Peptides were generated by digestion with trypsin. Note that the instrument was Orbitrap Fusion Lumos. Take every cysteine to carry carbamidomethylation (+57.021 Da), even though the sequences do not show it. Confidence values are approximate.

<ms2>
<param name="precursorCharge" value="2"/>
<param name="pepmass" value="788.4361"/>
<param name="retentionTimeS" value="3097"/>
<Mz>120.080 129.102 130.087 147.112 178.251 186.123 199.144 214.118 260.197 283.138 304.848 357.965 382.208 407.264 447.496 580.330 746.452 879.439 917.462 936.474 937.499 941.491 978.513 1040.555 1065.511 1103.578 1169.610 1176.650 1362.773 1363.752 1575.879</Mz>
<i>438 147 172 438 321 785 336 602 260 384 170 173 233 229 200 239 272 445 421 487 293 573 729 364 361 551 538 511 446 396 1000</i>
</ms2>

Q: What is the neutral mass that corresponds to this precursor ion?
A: 1574.858 Da, calculated as (m/z − 1.00728) × 2.

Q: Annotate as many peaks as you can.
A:
ion	m/z
y1	147.112
y2	260.197
y3	407.264
y7	879.439
y8	978.513
y9	1176.650
b2	214.118
b8	941.491
b9	1040.555
b10	1169.610
y1-H2O	129.102
y1-NH3	130.087
b3-H2O	283.138
b4-H2O	382.208
a2	186.123
Imm-F	120.080

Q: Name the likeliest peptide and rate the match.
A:
1. NVSVK[Butyryl]VDEVEFIK (confidence 0.90)

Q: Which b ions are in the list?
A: b2, b8, b9 and b10.

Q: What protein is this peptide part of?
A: Large ribosomal subunit protein bL25 (rplY, Q99WA2), residues 38 to 50.

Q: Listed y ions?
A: y1, y2, y3, y7, y8 and y9.

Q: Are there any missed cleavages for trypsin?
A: No site was missed.